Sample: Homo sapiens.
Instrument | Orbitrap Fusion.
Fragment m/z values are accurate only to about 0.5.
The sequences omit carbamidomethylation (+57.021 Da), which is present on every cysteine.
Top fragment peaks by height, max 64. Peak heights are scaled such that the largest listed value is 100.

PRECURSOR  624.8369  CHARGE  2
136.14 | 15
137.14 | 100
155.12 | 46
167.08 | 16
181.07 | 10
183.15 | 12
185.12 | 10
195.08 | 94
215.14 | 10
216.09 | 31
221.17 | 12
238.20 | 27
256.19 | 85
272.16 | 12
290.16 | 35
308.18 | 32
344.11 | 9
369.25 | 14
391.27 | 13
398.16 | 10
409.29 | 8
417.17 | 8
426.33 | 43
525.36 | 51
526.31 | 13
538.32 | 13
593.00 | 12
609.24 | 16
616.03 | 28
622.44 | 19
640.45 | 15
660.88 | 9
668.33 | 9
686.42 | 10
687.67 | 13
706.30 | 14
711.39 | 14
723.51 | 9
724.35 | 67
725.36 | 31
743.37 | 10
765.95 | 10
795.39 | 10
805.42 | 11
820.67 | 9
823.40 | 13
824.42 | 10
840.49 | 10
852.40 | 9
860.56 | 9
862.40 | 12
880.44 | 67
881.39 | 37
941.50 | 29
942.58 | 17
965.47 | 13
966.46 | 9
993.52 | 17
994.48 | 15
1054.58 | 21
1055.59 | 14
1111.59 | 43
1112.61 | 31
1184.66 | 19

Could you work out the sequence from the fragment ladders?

Charge 2+ and m/z 624.8369 put the neutral mass of the precursor at 1247.659 Da.

y-ion series, C-terminus onward, starting at 19.018 (water plus a proton):
y 155.12: +136.10 = a gap of unknown composition
y 256.19: +101.07 = T
y 369.25: +113.06 = L/I
y 426.33: +57.08 = G
y 525.36: +99.03 = V
y 640.45: +115.09 = D
y 711.39: +70.94 = A
y 840.49: +129.10 = E
y 941.50: +101.01 = T
y 1054.58: +113.08 = L/I
y 1111.59: +57.01 = G
Last y ion to MH+: 137.08 = H

Beginning at a proton (1.007), read the b ions from the N-terminus:
b2 195.08: +194.07 = perhaps G + H, or P + P (order unknown)
b3 308.18: +113.10 = L/I
b5 538.32: +230.14 = perhaps D + D, or E + T, or M + V (order unknown)
b6 609.24: +70.92 = A
b7 724.35: +115.11 = D
b8 823.40: +99.05 = V
b9 880.44: +57.04 = G
b10 993.52: +113.08 = L/I
Between the last b ion and the whole peptide (MH+ - H2O): 237.14 = a gap of unknown composition

These steps get as far as HGLTEADVGLT[136.10], leaving the gaps open. Read L as L or I.

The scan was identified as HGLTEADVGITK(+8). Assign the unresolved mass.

Gap 136.10 -> K(+8) (136.109)
Its calculated mass is 1247.660 Da, and the precursor gives 1247.659.

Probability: 99%
Explained peaks:
y1-H2O 137.14
b2 195.08
y2 256.19
b9 880.44
b7 724.35
y5 525.36
y1 155.12
y11 1111.59
y4 426.33
b9 iso1 881.39
b3-H2O 290.16
b3 308.18
y11 iso1 1112.61
b7 iso1 725.36
y9 941.50
parent-H2O²⁺ 616.03
y2-H2O 238.20
y10 1054.58
y9 iso1 942.58
b10 993.52
b6 609.24
a2 167.08
y6 640.45
b7-H2O 706.30
y3 369.25
y10 iso1 1055.59
y7 711.39
b4-H2O 391.27
a10 965.47
b8 823.40
b5 538.32
y5 iso1 526.31
b9-H2O 862.40
b8-H2O 805.42
y8 840.49
a8 795.39
a9 852.40
b4 or y4-NH3 409.29